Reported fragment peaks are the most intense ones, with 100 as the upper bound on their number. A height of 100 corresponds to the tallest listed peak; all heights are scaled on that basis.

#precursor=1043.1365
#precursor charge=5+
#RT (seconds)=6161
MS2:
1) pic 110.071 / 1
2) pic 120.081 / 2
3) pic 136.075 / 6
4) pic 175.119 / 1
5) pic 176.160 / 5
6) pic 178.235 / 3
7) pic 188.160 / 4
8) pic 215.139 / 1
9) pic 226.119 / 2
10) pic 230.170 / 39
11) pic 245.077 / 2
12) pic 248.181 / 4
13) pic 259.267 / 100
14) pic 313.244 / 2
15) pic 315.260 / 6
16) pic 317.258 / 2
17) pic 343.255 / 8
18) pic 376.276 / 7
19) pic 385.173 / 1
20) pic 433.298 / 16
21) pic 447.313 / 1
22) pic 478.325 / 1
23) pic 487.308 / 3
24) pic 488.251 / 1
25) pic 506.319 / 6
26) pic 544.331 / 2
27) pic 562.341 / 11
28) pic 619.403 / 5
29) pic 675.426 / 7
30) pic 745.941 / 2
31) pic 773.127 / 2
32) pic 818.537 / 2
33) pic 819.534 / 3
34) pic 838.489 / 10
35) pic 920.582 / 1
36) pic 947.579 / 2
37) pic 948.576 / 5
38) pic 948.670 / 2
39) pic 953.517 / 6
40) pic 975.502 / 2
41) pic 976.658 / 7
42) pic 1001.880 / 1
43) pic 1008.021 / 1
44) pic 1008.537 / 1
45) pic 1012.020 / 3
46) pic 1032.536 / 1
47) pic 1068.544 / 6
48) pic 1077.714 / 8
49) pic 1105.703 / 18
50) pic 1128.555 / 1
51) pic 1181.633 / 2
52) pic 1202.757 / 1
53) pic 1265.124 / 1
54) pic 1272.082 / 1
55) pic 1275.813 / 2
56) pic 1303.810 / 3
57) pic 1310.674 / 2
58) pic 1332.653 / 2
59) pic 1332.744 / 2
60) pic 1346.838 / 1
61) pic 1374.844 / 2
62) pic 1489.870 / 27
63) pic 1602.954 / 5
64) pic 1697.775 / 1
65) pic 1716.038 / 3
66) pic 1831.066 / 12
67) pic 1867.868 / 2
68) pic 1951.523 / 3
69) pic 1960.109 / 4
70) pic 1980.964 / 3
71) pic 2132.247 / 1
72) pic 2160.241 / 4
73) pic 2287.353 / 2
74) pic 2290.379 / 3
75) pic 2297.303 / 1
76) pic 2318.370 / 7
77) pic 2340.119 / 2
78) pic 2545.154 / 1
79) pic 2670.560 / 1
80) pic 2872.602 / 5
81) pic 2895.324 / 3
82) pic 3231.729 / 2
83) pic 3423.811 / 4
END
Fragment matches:
376.276  y1+ +K(+229.16)
433.298  y2+ +G
562.341  y3+ +E
675.426  y4+ +L
838.489  y5+ +Y
953.517  y6+ +D
1068.544  y7+ +D
1181.633  y8+ +I
1310.674  y9+ +E
1697.775  y12+ +SYD(+21.98)
1867.868  y14+ +GI
1980.964  y15+ +L
2340.119  y18+ +ETE
2895.324  y23+
343.255  b1+ +(+229.16)-L
506.319  b2+ +Y
619.403  b3+ +L
976.658  b4+ +K(+229.16)
1105.703  b5+ +E
1202.757  b6+ +P
1303.810  b7+ +T
1374.844  b8+ +A
1489.870  b9+ +D
1602.954  b10+ +L
1716.038  b11+ +L
1831.066  b12+ +D
1960.109  b13+ +E
773.127  b14+++ +K(+229.16)
2670.560  b17+ +PQQ
2872.602  b19+ +SD
3231.729  b22+ +ETE
1951.523  b28++
544.331  y3-H2O+
315.260  a1+
478.325  a2+
948.670  a4+
1077.714  a5+
1275.813  a7+
226.119  internal-PQ
245.077  internal-DE
385.173  internal-PTAD
487.308  internal-K(+229.16)E
136.075  immonium Y
230.170  tag ion
Interpretation: (+229.16)-LYLK(+229.16)EPTADLLDEK(+229.16)PQQSDETELGISYDEIDDYLEGK(+229.16) + a sodium ion in place of a proton (+21.982 Da) (site open) - 90%
Protein match: NH(3)-dependent NAD(+) synthetase (nadE, P08164)
Taxon: Bacillus subtilis
Precursor neutral mass: 5210.646 Da

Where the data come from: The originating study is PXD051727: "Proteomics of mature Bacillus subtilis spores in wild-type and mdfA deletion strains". Taxonomy: Bacillus subtilis PY79. Recorded for this sample: strain: PY79; material: mature spores; extract: high pH reversed-phase peptide fraction; fraction: 4. Digested with trypsin. Spectra from Orbitrap Fusion.